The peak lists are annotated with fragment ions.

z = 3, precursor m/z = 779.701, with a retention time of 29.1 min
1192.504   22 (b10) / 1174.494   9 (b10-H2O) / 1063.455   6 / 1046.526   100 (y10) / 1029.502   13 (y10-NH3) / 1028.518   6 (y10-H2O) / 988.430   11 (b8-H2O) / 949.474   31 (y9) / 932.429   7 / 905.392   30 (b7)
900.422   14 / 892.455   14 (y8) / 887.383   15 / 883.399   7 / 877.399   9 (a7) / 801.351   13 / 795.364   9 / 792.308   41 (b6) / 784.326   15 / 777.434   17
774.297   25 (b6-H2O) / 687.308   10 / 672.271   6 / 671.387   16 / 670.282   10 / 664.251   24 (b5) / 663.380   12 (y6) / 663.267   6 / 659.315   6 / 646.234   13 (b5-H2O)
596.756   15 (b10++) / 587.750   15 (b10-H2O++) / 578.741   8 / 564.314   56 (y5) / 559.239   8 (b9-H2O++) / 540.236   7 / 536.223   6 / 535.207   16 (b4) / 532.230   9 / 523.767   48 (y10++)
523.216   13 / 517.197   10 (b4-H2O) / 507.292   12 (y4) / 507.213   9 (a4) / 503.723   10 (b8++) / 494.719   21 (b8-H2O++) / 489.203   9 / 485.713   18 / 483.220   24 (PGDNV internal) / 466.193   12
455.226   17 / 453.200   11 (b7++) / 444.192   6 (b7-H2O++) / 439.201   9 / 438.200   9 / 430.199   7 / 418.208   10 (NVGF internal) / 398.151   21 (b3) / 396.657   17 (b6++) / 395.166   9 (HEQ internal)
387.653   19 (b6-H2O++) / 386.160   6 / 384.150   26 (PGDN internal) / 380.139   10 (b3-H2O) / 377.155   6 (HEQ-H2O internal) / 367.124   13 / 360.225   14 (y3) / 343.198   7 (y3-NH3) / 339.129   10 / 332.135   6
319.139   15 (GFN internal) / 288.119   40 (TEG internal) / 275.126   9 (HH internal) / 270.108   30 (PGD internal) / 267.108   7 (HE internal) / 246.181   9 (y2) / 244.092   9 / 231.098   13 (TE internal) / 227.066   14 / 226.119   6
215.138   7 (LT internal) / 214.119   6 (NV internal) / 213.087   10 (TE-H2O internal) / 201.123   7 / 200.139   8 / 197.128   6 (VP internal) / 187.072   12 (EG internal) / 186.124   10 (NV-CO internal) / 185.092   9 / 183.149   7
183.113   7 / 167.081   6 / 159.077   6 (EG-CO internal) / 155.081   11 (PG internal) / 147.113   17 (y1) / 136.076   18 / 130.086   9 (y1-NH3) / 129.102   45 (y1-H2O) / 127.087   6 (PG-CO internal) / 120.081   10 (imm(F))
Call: EMHHEQLTEGVPGDNVGFNVK
Confidence in the match: high, 99%
Mods: none; Formula: C100H153N29O34S; Theoretical neutral mass: 2336.0855 Da; Intensity explained: 72%; Measured neutral mass: 2336.081 Da; Stretches of unproven order: E1-H3, E9-G10, D14-N15

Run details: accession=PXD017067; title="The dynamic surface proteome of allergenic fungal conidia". The study profiles surface-exposed and secreted proteins of allergenic fungal conidia by trypsin shaving, comparing the Aspergillus fumigatus surface proteome across growth temperatures and germination stages, and extends the comparison to Alternaria alternata, Penicillium rubens and Cladosporium herbarum. The sample: organism: Alternaria alternata; material: resting conidia. Peptides were produced with trypsin as the protease. Note that the instrument was Q Exactive.